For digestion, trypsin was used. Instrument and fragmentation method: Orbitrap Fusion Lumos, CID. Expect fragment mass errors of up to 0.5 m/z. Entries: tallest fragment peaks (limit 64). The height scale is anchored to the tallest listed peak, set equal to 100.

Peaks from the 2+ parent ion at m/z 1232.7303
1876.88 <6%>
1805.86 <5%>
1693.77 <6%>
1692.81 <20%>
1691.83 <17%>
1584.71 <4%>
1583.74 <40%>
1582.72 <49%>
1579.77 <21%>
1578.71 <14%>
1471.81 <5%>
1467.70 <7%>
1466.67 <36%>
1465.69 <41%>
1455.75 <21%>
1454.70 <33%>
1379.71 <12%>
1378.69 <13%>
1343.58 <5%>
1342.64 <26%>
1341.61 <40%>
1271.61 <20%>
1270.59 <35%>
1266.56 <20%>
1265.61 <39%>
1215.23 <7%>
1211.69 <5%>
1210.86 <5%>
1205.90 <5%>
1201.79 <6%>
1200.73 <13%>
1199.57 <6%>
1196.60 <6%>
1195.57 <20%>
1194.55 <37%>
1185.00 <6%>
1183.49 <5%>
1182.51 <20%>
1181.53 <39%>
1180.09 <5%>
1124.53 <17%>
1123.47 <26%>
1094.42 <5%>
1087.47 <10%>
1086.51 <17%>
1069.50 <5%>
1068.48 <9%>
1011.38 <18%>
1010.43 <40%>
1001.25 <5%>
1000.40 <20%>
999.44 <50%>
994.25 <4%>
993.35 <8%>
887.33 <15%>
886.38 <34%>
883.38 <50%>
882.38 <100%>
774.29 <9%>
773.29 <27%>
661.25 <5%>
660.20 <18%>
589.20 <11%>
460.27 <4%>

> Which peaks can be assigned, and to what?
mz,ion
460.27,b2+
589.20,b3+
660.20,b4+
661.25,b4+ isotope
773.29,b5+
774.29,b5+ isotope
882.38,y9+
883.38,y9+ isotope
886.38,b6+
887.33,b6+ isotope
993.35,y10-NH3+
994.25,y10-NH3+ isotope
999.44,b7+
1000.40,b7+ isotope
1010.43,y10+
1011.38,y10+ isotope
1068.48,b8-H2O+
1086.51,b8+
1087.47,b8+ isotope
1123.47,y11+
1124.53,y11+ isotope
1181.53,b9-H2O+
1182.51,b9-H2O+ isotope
1194.55,y12+
1195.57,y12+ isotope
1199.57,b9+
1265.61,y13+
1266.56,y13+ isotope
1270.59,b10+
1271.61,b10+ isotope
1341.61,b11+
1342.64,b11+ isotope
1378.69,y14+
1379.71,y14+ isotope
1454.70,b12+
1455.75,b12+ isotope
1465.69,y15+
1466.67,y15+ isotope
1578.71,y16+
1582.72,b13+
1583.74,b13+ isotope
1691.83,y17+
1692.81,y17+ isotope

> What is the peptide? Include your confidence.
{"[TMT6plex]-TEEAILISLAALQPGLIQAGAR": "confident"}

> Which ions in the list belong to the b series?
b2, b3, b4, b5, b6, b7, b8, b9, b10, b11, b12 and b13.

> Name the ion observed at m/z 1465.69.
The peak at m/z 1465.69 belongs to y15+, i.e. the last 15 residues (SLAALQPGLIQAGAR), charge 1+.

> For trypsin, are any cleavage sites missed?
None.

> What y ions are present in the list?
y9, y10, y11, y12, y13, y14, y15, y16 and y17.